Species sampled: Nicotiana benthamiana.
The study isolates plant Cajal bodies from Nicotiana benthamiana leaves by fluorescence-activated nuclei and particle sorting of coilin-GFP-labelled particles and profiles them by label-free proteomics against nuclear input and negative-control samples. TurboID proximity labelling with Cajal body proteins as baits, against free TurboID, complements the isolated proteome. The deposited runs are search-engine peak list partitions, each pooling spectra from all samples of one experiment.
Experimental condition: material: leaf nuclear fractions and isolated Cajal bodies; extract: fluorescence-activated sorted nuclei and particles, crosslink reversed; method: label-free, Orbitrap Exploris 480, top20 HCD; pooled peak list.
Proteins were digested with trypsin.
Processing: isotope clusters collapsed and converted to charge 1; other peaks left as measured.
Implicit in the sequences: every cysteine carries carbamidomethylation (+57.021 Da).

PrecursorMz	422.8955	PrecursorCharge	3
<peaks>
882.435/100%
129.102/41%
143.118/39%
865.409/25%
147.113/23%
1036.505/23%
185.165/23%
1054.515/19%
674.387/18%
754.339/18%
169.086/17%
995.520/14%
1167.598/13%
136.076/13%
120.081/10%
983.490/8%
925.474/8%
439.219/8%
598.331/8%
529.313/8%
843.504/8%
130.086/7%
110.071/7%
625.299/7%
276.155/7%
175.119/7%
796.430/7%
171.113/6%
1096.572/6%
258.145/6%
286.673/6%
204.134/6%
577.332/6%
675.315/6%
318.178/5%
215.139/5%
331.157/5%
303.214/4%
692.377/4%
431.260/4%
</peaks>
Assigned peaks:
147.113 → y1 +K
204.134 → y2 +G
318.178 → y3 +N
431.260 → y4 +I
796.430 → y7 +DHI
925.474 → y8 +E
1054.515 → y9 +E
1167.598 → y10 +I
129.102 → y1-H2O
130.086 → y1-NH3
1036.505 → y9-H2O
185.165 → a2
110.071 → immonium H
Match: VIEEDHIINGK (prob. 99%)
Chemical formula: C55H91N15O19
Calculated monoisotopic mass: 1265.6616 Da
Precursor error: +2.4 ppm
Backbone bonds with an ion: 8 of 10
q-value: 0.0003
From protein: Heterogeneous nuclear ribonucleoprotein 1 (LOC104222707, A0A1U7VWW5)
Protein positions: 106-116
Neutral mass: 1265.665 Da
Residues whose order the peaks leave open: D5-I7